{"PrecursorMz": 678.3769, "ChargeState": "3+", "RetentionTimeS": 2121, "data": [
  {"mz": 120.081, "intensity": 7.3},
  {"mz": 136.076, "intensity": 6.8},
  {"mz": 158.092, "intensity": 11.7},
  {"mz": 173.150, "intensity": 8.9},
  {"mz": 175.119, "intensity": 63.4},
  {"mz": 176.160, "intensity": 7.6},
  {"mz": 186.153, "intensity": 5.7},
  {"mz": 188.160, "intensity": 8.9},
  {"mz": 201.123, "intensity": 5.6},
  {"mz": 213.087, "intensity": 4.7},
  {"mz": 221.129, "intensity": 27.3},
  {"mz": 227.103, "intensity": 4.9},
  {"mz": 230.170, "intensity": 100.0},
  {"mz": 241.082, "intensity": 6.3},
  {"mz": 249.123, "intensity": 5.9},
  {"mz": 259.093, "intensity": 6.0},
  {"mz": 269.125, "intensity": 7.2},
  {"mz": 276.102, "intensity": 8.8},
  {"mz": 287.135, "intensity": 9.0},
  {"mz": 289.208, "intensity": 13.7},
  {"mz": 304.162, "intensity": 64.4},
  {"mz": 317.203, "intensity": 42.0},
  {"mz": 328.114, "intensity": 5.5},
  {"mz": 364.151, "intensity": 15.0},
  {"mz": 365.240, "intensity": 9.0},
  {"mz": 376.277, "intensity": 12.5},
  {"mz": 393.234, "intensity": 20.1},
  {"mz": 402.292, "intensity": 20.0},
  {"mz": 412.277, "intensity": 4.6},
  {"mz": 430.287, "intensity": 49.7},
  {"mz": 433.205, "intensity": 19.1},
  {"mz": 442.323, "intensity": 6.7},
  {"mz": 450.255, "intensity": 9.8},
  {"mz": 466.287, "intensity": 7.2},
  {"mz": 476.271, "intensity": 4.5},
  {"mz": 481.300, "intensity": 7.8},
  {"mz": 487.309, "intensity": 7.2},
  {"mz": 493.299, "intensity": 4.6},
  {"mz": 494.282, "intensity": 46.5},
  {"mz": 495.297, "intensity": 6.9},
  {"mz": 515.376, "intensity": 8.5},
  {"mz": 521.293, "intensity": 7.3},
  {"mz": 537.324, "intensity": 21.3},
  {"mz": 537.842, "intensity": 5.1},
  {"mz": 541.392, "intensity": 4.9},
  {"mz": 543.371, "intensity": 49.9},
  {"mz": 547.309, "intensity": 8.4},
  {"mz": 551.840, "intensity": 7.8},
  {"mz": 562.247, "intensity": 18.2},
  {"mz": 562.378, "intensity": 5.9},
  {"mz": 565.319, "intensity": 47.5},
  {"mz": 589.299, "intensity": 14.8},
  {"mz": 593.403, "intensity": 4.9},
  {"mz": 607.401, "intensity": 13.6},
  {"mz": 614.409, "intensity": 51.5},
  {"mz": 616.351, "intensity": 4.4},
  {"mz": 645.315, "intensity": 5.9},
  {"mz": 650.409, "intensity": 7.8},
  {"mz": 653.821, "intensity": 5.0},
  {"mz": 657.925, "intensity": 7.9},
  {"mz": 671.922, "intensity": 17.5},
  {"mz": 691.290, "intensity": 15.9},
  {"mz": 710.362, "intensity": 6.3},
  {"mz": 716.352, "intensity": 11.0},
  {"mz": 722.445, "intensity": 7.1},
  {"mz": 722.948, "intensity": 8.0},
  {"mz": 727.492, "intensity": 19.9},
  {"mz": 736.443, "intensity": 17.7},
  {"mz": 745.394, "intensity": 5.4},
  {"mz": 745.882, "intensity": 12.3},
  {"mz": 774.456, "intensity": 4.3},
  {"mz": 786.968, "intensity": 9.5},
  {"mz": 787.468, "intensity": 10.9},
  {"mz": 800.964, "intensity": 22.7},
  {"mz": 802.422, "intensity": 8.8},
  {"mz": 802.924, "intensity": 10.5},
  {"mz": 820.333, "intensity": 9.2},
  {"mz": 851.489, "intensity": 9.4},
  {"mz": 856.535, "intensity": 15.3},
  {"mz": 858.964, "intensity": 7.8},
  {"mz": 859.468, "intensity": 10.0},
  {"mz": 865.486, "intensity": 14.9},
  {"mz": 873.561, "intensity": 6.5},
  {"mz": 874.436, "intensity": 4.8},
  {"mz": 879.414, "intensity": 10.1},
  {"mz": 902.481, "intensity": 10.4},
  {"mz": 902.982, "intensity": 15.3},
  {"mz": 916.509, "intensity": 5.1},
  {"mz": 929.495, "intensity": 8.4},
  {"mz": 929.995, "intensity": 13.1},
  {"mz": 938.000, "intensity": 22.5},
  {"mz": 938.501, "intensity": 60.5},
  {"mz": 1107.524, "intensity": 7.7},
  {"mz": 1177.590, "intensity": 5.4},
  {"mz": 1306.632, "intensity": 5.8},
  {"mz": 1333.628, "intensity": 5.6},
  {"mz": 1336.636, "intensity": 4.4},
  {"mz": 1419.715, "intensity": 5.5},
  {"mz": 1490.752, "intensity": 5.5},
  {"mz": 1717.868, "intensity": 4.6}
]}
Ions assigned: y_1 +R 175.12 | y_2 +E 304.16 | y_3 +E 433.21 | y_4 +E 562.25 | y_5 +E 691.29 | y_6 +E 820.33 | y_7 +K[TMT6plex] 1177.59 | y_7++ 589.30 | y_8 +E 1306.63 | y_8++ 653.82 | y_9 +L 1419.72 | y_9++ 710.36 | y_10 +A 1490.75 | y_10++ 745.88 | y_11++ +L 802.42 | y_12++ +L 858.96 | b_1 +[TMT6plex]-S 317.20 | b_2 +L 430.29 | b_3 +L 543.37 | b_4 +A 614.41 | b_5 +L 727.49 | b_6 +E 856.54 | b_7++ +K[TMT6plex] 607.40 | b_8++ +E 671.92 | b_9++ +E 736.44 | b_10++ +E 800.96 | b_11++ +E 865.49 | y_1-NH3 158.09 | y_2-NH3 287.14 | b_2-H2O 412.28 | a_1 289.21 | a_2 402.29 | a_3 515.38 | internal-EE-H2O 241.08 | internal-EE 259.09 | internal-EK[TMT6plex] 487.31 | internal-EK[TMT6plex]E 616.35 | internal-EK[TMT6plex]EE 745.39 | tag ion 230.17 | y_11++ iso1 802.92 | y_12++ iso1 859.47
Proposed peptide: [TMT6plex]-SLLALEK[TMT6plex]EEEEER
Estimated probability: 0.99
PTMs: a TMT 6/10/11-plex tag on the N-terminus and a TMT 6/10/11-plex tag on K7
Formula: C82[13C]8H151N19[15N]2O31
Precursor mass error: -0.3 ppm
Share of listed intensity explained: 56%
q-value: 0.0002
From protein: Disheveled-associated activator of morphogenesis 1 (Daam1, A0A8I6GM04)
Protein's organism: Rattus norvegicus
Neutral mass: 2032.109 Da
Residues whose order the peaks leave open: none

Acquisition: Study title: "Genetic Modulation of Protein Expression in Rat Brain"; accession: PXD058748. The biological material was derived from Rattus norvegicus. Sample conditions: material: whole brain. Protease: trypsin. Mass spectrometer Orbitrap Fusion, fragmentation HCD.